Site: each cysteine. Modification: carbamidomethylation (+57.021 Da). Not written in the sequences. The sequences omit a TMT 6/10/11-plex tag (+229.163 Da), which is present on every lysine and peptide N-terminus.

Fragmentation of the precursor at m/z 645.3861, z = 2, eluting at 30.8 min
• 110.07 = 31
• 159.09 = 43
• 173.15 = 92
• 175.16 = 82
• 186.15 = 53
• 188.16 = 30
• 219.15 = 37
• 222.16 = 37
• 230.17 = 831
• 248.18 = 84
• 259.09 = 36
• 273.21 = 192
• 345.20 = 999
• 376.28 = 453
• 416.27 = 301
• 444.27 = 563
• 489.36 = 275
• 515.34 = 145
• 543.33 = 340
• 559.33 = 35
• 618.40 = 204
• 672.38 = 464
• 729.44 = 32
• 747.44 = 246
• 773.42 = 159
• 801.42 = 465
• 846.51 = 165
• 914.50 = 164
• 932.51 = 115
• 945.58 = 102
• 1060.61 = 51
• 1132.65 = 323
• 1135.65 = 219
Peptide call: DVVEELK - 0.99
Modifications: only the fixed ones
Elemental formula: C52[13C]8H102N10[15N]2O18
Calculated mass: 1288.7644 Da
Bond coverage: 6 of 6
Order taken from the database: none
Annotated peaks: 376.28 is y1; 489.36 is y2; 618.40 is y3; 747.44 is y4; 846.51 is y5; 945.58 is y6; 345.20 is b1; 444.27 is b2; 543.33 is b3; 672.38 is b4; 801.42 is b5; 914.50 is b6; 729.44 is y4-H2O; 416.27 is a2; 515.34 is a3; 773.42 is a5; 259.09 is int(EE); 230.17 is intact tag

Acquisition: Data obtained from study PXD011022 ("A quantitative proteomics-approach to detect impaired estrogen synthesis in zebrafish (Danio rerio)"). Origin (species): Danio rerio. The sample: material: testis; time: 21 days exposure. Proteins were subjected to digestion with trypsin. Note that the instrument was Q Exactive.